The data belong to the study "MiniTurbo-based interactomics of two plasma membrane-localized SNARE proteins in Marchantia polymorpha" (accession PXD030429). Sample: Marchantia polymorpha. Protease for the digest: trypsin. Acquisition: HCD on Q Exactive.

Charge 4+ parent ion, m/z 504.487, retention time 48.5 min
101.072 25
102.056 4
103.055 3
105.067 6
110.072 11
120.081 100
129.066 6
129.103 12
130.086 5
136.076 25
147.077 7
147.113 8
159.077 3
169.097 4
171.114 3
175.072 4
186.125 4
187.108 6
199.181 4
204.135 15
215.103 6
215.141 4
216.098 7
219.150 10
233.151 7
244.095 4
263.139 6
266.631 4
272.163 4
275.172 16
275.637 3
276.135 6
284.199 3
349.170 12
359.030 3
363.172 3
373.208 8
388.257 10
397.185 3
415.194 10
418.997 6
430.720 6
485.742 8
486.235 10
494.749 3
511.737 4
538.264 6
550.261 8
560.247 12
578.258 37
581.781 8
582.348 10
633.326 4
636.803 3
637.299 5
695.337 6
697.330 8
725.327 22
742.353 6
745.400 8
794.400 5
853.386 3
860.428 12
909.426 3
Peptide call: EREYFQSSQDYGHLAGK
Conf.: 99%
Next best: none in contention
Mods: none | Molecular formula: C88H127N25O30 | Monoisotopic mass: 2013.9181 Da | Matched intensity: 78% | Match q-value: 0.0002 | Neutral mass: 2013.919 Da
Interpreted peaks: 120.08 immonium F | 578.26 b4 | 101.07 immonium Q | 136.08 immonium Y | 725.33 b5 | 275.17 y3 | 204.14 y2 | 129.10 y1-H2O | 860.43 y8 | 560.25 b4-H2O | 110.07 immonium H | 415.19 b3 | 388.26 y4 | 486.24 y9-NH3^2 | 550.26 a4 | 373.21 y7^2 | 147.11 y1 | 745.40 y7 | 581.78 y11^2 | 485.74 y9-H2O^2 | 697.33 a5 | 216.10 int QS | 147.08 int SS-CO | 129.07 int AG | 187.11 y2-NH3 | 276.14 int FQ | 538.26 y10^2 | 430.72 y8^2 | 130.09 y1-NH3 | 637.30 y12-NH3^2 | 175.07 int SS | 186.13 y2-H2O | 102.06 a1 | 244.10 int QD | 636.80 y12-H2O^2 | 397.19 b3-H2O | 363.17 b5^2 | 853.39 b6 | 494.75 y9^2